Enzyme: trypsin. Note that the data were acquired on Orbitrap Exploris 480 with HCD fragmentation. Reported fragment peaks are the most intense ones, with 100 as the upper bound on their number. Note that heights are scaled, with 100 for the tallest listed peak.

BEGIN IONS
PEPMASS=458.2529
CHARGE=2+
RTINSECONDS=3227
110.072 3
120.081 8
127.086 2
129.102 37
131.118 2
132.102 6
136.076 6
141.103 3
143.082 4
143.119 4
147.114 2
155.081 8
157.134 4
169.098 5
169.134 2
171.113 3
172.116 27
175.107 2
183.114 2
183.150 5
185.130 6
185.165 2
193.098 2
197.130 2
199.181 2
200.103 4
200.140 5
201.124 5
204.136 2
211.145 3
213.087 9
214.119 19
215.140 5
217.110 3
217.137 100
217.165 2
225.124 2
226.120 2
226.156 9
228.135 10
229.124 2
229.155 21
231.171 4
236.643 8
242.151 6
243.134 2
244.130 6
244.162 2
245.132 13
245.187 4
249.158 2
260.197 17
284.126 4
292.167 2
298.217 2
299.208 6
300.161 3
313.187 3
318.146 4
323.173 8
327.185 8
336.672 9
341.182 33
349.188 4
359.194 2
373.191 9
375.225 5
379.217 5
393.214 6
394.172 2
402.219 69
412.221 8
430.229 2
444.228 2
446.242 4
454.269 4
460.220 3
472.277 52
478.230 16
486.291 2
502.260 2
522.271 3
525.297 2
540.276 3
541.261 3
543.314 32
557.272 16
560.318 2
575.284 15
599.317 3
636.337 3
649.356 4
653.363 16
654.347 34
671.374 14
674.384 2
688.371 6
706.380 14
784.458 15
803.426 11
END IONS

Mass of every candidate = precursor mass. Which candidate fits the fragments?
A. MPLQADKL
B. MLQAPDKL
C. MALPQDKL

Candidate B, MLQAPDKL. Count of matched b and y ions: 4 for A, 11 for B and 4 for C.

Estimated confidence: very strong
Ions assigned: y1 = 132.102; y2 = 260.197; y3 = 375.225; y4 = 472.277; y4^2 = 236.643; y5 = 543.314; y6 = 671.374; y7 = 784.458; b2 = 245.132; b3 = 373.191; b4 = 444.228; y4-H2O = 454.269; y6-H2O = 653.363; y6-NH3 = 654.347; y6-H2O^2 = 327.185; a2 = 217.137; int. APD = 284.126; int. LQA = 313.187; int. PDK = 341.182; int. APDK = 412.221